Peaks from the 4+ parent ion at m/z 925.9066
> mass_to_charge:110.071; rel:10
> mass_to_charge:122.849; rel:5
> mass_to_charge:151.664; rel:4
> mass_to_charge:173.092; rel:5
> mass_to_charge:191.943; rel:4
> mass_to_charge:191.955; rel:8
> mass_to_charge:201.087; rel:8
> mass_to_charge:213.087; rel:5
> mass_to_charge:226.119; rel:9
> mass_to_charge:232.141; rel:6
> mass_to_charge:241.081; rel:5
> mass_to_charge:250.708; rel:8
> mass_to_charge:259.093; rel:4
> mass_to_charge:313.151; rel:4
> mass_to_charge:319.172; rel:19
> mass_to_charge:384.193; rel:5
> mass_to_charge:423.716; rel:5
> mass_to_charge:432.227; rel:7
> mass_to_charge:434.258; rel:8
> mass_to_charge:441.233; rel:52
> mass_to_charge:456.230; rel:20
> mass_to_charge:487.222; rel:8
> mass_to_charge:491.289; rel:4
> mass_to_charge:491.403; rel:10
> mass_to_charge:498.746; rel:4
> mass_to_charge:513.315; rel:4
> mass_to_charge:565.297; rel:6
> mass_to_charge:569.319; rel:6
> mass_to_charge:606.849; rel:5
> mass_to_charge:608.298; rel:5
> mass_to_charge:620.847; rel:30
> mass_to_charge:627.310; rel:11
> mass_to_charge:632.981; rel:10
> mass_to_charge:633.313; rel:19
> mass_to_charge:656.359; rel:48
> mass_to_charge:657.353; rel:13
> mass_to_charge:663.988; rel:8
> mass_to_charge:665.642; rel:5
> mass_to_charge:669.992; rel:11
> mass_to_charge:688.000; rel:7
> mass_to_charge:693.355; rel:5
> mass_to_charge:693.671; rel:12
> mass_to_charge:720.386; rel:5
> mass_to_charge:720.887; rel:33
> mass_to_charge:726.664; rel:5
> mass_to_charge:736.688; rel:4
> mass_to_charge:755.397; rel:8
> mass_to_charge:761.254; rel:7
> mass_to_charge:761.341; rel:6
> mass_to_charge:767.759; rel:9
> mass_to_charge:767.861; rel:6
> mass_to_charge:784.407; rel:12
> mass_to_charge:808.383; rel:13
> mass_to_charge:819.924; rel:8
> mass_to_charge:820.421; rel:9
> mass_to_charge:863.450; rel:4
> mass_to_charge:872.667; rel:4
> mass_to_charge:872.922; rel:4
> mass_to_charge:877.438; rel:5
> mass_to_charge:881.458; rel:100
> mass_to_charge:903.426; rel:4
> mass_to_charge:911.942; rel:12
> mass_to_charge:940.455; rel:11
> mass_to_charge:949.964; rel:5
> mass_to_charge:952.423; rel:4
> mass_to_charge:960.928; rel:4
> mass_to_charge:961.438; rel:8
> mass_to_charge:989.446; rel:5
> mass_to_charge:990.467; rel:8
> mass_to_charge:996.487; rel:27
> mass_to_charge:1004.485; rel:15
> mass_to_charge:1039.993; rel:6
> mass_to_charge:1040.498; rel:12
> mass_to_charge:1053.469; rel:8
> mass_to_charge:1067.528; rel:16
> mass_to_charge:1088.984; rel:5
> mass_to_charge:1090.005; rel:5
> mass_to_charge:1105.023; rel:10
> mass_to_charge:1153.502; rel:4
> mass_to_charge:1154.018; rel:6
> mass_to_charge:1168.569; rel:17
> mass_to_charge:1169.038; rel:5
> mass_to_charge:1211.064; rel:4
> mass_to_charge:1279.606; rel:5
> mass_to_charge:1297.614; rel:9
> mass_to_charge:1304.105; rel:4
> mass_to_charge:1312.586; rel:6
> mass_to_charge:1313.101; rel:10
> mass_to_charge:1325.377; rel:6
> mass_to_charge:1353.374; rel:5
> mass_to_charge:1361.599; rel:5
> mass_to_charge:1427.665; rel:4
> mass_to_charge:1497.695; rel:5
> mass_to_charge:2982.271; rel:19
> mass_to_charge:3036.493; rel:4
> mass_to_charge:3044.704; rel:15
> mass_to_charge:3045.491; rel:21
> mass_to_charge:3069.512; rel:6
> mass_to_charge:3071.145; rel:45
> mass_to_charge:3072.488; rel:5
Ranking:
#1 [TMTpro]-EMQDK[TMTpro]AES[Phospho]ES[Phospho]DGQAEETADPQSLHSGR (very high)
Mods: a TMTpro tag on the N-terminus, a TMTpro tag on K5, phosphorylation on S8 and phosphorylation on S10
Bonds covered: 17 of 26
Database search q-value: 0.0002
Protein match: Eukaryotic translation initiation factor 4 gamma 3 (Eif4g3, Q80XI3)
Protein's organism: Mus musculus
Residues the ladder does not order: A6-E7, S8-Q13, A14-E15, Q21-S22, G26-R27
Ions assigned: y2 +GR (232.141); y3 +S (319.172); y4 +H (456.230); y5 +L (569.319); y7 +QS (784.407); y8 +P (881.458); y8^2 (441.233); y9 +D (996.487); y9^2 (498.746); y10 +A (1067.528); y11 +T (1168.569); y12 +E (1297.614); y14 +AE (1497.695); b1 +[TMTpro]-E (434.258); b2 +M (565.297); b3 +Q (693.355); b4 +D (808.383); b5^2 +K[TMTpro] (620.847); b7^2 +AE (720.887); y7-NH3^2 (384.193); y8-H2O (863.450); y8-H2O^2 (432.227); y12-H2O (1279.606); b8-H3PO4^2 (755.397); b9-H3PO4^2 (819.924); b10-H3PO4^2 (903.426); b11-H3PO4^2 (960.928); b12-H3PO4^2 (989.446); b13-H3PO4^2 (1053.469); b14-H3PO4^2 (1088.984); b15-H3PO4^2 (1153.502); b19-H3PO4^2 (1361.599); internal-TA (173.092); internal-AE (201.087); internal-DP (213.087); internal-PQ (226.119); internal-EE-H2O (241.081); internal-EE (259.093); internal-PQS (313.151); immonium H (110.071); b9-H3PO4^2 isotope (820.421); b11-H3PO4^2 isotope (961.438)

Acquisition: Sampled organism(s): Mus musculus. The protease used was trypsin. Fragment spectra were generated by HCD and measured on Orbitrap Fusion.